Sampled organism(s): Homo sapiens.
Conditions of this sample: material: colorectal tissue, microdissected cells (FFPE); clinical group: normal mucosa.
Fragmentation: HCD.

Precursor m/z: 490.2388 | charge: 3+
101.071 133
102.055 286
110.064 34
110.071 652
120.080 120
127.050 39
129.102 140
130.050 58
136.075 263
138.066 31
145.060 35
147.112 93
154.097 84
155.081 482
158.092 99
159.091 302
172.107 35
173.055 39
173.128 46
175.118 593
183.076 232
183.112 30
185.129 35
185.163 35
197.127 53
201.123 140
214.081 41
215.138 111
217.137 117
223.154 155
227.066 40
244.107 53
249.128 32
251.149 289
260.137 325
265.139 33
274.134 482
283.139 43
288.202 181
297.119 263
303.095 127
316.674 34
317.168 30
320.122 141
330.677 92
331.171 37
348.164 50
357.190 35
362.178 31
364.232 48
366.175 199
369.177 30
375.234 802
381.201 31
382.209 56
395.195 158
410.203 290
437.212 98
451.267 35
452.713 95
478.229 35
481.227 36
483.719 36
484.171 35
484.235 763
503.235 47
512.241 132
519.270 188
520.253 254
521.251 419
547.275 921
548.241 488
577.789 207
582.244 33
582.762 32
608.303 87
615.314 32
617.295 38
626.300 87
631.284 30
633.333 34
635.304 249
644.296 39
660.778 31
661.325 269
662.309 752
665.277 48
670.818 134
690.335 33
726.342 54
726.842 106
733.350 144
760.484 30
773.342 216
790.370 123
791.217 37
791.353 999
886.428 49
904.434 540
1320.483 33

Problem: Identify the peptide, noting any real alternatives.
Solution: QADLHIEDGDSIR, very strong, 99%

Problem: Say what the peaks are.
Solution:
| m/z | ion |
|---|---|
| 101.071 | a1 |
| 102.055 | imm(E) |
| 110.071 | imm(H) |
| 145.060 | int. DG-CO |
| 158.092 | y1-NH3 |
| 172.107 | a2 |
| 173.055 | int. DG |
| 173.128 | int. SI-CO |
| 175.118 | y1 |
| 183.076 | b2-NH3 |
| 183.112 | int. SI-H2O |
| 201.123 | int. SI |
| 223.154 | int. LH-CO |
| 251.149 | int. LH |
| 265.139 | y5-H2O^2 |
| 274.134 | b5-H2O^2 |
| 283.139 | b5^2 |
| 288.202 | y2 |
| 297.119 | b3-H2O |
| 330.677 | b6-H2O^2 |
| 331.171 | b6-NH3^2 |
| 364.232 | int. LHI |
| 366.175 | int. DLH |
| 375.234 | y3 |
| 395.195 | b7-H2O^2 |
| 410.203 | b4-H2O |
| 437.212 | int. ADLH |
| 452.713 | b8-H2O^2 |
| 484.235 | precursor-H2O^3 |
| 512.241 | y9-H2O^2 |
| 521.251 | y9^2 |
| 548.241 | b5-NH3 |
| 577.789 | y10^2 |
| 582.244 | b11-H2O^2 |
| 626.300 | y11-H2O^2 |
| 635.304 | y11^2 |
| 644.296 | y6-H2O |
| 661.325 | b6-NH3 |
| 662.309 | y6 |
| 670.818 | y12^2 |
| 773.342 | y7-H2O |
| 790.370 | b7-NH3 |
| 791.353 | y7 |
| 886.428 | y8-H2O |
| 904.434 | y8 |

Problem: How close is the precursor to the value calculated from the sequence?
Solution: The mass error is -0.6 ppm, as the calculated m/z is 490.2391.

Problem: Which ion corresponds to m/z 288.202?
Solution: Peak at m/z 288.202, assigned y2: the last 2 residues (IR), charge 1+.

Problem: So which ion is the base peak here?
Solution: You are looking at y7 at m/z 791.353, which corresponds to the last 7 residues (EDGDSIR), charge 1+.

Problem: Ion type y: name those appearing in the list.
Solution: y1, y2, y3, y6, y7, y8, y9, y10, y11 and y12.